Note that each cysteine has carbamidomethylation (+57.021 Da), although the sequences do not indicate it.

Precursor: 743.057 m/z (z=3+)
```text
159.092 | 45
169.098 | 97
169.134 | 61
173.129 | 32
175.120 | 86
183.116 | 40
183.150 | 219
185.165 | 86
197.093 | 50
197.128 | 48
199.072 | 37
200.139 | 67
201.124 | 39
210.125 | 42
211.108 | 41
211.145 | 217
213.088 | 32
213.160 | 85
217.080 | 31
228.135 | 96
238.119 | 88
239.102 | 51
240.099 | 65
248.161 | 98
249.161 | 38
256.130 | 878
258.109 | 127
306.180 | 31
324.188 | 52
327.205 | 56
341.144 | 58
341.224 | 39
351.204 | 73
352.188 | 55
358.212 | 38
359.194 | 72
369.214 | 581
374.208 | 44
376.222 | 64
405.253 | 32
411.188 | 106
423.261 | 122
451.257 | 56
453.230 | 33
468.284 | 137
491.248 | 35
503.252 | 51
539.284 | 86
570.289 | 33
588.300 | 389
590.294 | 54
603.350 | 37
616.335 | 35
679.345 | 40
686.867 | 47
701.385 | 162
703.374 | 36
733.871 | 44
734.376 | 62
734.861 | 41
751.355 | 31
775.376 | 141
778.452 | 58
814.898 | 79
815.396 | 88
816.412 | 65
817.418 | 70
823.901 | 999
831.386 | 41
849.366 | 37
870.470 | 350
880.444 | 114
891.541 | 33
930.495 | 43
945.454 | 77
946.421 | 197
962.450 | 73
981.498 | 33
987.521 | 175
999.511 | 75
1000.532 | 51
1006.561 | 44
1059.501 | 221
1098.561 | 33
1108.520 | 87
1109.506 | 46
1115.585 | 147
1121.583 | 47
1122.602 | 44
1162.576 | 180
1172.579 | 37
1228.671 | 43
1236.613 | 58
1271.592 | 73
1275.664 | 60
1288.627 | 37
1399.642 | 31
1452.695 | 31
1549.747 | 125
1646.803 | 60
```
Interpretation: (ac)-VNLVLPPTDKYEDIPDQTK 75%
Neutral mass: 2226.149 Da
Annotation:
- 248.161: y2
- 376.222: y3
- 491.248: y4
- 588.300: y5
- 701.385: y6
- 816.412: y7
- 945.454: y8
- 1108.520: y9
- 1236.613: y10
- 1452.695: y12
- 1549.747: y13
- 775.376: y13++
- 1646.803: y14
- 823.901: y14++
- 880.444: y15++
- 256.130: b2
- 369.214: b3
- 468.284: b4
- 358.212: y3-H2O
- 359.194: y3-NH3
- 570.289: y5-H2O
- 814.898: y14-H2O++
- 815.396: y14-NH3++
- 238.119: b2-H2O
- 239.102: b2-NH3
- 351.204: b3-H2O
- 352.188: b3-NH3
- 451.257: b4-NH3
- 981.498: b17-H2O++
- 228.135: a2
- 183.150: internal LP-CO
- 185.165: internal LV-CO
- 211.145: internal LP
- 213.088: internal PD
- 213.160: internal LV
- 327.205: internal NLV
- 341.144: internal PDQ
- 411.188: internal PPTD
- 539.284: internal PPTDK

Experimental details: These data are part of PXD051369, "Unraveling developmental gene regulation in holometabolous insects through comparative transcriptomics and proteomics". The sample material stems from Bombyx mori. Conditions of this sample: material: whole animal; time: pupa, day 3 post-pupation; stage: pupa. Protease used: trypsin. Instrument: Orbitrap Exploris 480, HCD.